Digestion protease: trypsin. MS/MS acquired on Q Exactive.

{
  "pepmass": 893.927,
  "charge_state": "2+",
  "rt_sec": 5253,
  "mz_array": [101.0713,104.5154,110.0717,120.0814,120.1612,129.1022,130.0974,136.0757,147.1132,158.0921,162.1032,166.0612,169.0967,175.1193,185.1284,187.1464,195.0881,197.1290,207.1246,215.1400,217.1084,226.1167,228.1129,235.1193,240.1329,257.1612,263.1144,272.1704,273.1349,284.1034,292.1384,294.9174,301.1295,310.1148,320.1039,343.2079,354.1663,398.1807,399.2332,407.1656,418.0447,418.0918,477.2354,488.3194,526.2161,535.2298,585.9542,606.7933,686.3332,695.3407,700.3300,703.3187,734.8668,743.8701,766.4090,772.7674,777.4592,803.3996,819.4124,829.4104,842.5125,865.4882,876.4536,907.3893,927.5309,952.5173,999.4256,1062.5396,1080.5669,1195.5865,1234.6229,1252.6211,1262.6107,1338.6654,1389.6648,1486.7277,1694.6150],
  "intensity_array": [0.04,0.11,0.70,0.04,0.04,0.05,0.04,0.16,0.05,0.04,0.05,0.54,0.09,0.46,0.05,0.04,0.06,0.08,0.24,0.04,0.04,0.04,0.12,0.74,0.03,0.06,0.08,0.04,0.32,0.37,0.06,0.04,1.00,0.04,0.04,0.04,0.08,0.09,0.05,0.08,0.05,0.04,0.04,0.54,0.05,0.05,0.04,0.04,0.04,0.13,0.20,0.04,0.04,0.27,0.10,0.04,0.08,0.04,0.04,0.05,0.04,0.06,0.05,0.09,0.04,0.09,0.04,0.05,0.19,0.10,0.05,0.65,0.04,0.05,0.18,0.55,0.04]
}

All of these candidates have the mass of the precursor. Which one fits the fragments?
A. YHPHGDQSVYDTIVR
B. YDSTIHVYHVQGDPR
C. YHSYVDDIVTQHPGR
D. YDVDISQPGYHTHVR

A.

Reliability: 99%
Peaks accounted for: imm(Q) 101.0713, imm(H) 110.0717, imm(Y) 136.0757, y1-NH3 158.0921, y1 175.1193, int. HG 195.0881, int. TI-H2O 197.1290, int. HP-CO 207.1246, int. TI 215.1400, int. HP 235.1193, y2-NH3 257.1612, a2 273.1349, int. PHG 292.1384, b2 301.1295, int. HGD 310.1148, b3 398.1807, int. PHGD 407.1656, y4 488.3194, int. PHGDQ 535.2298, y12-H2O++ 686.3332, y12++ 695.3407, y13-H2O++ 734.8668, y13++ 743.8701, y6 766.4090, y14-H2O++ 803.3996, y7 865.4882, y8 952.5173, y9-H2O 1062.5396, y9 1080.5669, y10 1195.5865, y11-H2O 1234.6229, y11 1252.6211, y12 1389.6648, y13 1486.7277